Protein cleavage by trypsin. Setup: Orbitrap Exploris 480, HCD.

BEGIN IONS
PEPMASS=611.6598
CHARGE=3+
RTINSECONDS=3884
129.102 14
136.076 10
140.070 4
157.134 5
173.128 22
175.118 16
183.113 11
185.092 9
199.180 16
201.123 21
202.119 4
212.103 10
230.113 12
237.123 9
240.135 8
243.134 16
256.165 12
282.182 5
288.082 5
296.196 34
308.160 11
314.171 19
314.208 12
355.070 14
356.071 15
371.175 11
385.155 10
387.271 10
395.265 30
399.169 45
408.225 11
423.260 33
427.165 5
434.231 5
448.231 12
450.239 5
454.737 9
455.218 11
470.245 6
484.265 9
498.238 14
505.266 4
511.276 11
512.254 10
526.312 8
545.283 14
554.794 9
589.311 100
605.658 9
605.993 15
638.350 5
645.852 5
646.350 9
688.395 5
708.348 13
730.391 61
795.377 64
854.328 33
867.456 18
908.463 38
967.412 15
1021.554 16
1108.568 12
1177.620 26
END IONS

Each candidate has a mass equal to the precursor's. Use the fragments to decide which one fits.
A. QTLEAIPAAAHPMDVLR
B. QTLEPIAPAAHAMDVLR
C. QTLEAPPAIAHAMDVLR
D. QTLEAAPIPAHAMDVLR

A, i.e. QTLEAIPAAAHPMDVLR.

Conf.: firm, 99%
Interpreted peaks:
m/z 175.118: y_1
m/z 202.119: a_2
m/z 212.103: b_2-H2O
m/z 230.113: b_2
m/z 240.135: PAA internal
m/z 282.182: AIP internal
m/z 314.171: LEA internal
m/z 387.271: y_3
m/z 434.231: y_7^2
m/z 448.231: PAAAH internal
m/z 455.218: b_4-NH3
m/z 505.266: y_9^2
m/z 545.283: PAAAHP internal
m/z 589.311: y_11^2
m/z 605.658: p-H2O^3
m/z 605.993: p-H2O^3 M+1
m/z 638.350: b_6-H2O
m/z 645.852: y_12^2
m/z 730.391: y_6
m/z 867.456: y_7
m/z 1177.620: y_11